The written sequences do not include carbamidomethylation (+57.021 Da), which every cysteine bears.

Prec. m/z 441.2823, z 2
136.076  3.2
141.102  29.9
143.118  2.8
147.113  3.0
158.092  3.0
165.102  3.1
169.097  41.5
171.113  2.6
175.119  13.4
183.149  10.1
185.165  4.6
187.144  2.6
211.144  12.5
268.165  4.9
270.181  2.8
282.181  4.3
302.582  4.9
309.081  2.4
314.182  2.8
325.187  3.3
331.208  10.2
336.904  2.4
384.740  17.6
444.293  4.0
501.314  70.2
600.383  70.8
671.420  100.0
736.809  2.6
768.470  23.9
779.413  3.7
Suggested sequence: LPAVGLVGR
P(correct): 0.99
Modified residues: none
Theoretical neutral mass: 880.5494 Da
Explained intensity: 93%
Taxon: Cajanus cajan
Precursor neutral mass: 880.550 Da
Order not shown by the fragments: V7-G8
Ion assignments: 141.102 = int. PA-CO | 143.118 = int. AV-CO | 158.092 = y(1)-NH3 | 169.097 = int. PA | 171.113 = int. AV | 175.119 = y(1) | 183.149 = a(2) | 211.144 = b(2) | 268.165 = int. PAV | 270.181 = int. VGL | 282.181 = b(3) | 314.182 = y(3)-NH3 | 325.187 = int. PAVG | 331.208 = y(3) | 384.740 = y(8)²⁺ | 444.293 = y(4) | 501.314 = y(5) | 600.383 = y(6) | 671.420 = y(7) | 768.470 = y(8)

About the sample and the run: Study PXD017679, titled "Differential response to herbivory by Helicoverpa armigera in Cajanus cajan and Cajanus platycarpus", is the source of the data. Sample source (organism): Cajanus cajan. Sample details: material: leaf. Protease for the digest: trypsin. The spectra were recorded on Q Exactive HF.